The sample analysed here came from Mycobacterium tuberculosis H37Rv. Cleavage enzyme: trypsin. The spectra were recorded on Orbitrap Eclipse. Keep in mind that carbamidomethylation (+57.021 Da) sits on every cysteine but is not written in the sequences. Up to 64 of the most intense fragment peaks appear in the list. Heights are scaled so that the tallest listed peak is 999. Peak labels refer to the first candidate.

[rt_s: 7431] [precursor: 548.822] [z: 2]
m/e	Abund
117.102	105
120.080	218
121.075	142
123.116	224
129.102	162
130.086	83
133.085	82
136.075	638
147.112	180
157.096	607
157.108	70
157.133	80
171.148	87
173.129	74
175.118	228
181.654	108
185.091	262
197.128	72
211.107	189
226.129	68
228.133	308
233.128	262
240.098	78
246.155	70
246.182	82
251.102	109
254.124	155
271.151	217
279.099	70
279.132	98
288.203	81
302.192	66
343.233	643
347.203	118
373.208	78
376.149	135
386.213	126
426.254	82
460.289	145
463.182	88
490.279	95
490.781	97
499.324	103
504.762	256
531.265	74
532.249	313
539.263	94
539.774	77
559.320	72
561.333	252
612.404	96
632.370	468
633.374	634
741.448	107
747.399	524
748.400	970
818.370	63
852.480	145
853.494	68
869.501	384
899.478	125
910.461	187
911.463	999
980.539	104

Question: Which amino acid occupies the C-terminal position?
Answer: Residue: lysine (K).

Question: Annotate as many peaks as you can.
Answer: y1 +K 147.11 | y2 +V 246.18 | y3 +P 343.23 | y5 +GV 499.32 | y6 +L 612.40 | y7 +E 741.45 | y8 +Q 869.50 | b2 +VQ 228.13 | y1-H2O 129.10 | y1-NH3 130.09 | y8-NH3 852.48 | y8-H2O 2+ 426.25 | y9-NH3 980.54 | y9-H2O 2+ 490.28 | b2-NH3 211.11 | y9-H2O 2+ isotope 490.78

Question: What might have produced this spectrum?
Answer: VQQELGVPVK - secure
Another precursor seems to contribute: SPYDATLTAR/2 at m/z 547.78, with y1 175.12 | b2 185.09 | y2 246.16 | y3 347.20 | y4 460.29 | b4 463.18 | y5 561.33 | y6 632.37 | y7 747.40 | y8 910.46